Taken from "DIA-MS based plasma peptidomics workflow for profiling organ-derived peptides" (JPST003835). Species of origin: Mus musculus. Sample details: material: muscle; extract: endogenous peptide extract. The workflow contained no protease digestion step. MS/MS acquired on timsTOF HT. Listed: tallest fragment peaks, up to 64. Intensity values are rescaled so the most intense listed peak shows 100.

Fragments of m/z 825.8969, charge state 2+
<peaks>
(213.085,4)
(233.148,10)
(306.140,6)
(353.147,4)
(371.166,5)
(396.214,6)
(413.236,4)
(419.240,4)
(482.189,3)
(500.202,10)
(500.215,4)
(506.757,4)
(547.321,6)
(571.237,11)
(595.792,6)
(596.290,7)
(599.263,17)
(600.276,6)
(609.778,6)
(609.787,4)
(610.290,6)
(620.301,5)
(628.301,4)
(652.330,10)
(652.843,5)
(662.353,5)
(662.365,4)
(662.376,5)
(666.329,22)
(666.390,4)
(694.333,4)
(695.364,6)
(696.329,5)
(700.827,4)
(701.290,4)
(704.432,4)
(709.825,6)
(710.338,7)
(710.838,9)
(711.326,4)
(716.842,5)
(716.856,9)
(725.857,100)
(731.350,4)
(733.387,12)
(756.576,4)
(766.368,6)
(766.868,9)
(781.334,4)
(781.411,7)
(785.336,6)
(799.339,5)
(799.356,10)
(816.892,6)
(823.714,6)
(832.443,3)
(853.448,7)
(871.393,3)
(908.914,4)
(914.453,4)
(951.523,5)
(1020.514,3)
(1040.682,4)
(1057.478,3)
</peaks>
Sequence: AEPDGTEVADKAAYLT
Match probability: 99%
Modifications: none
Chemical formula: C71H111N17O28
Matched intensity: 43%
Bonds covered: 9 of 15
Measured neutral mass: 1649.779 Da
Ions assigned: 233.148 is y2; 396.214 is y3; 500.202 is int(PDGTE); 571.237 is b6; 628.301 is b13++; 666.390 is y6; 700.827 is b14-H2O++; 709.825 is b14++; 716.856 is y14-H2O++; 725.857 is y14++; 766.368 is b15++; 766.868 is b15++ isotope; 781.334 is b8-H2O; 781.411 is y7; 799.339 is b8; 816.892 is parent-H2O++; 951.523 is y9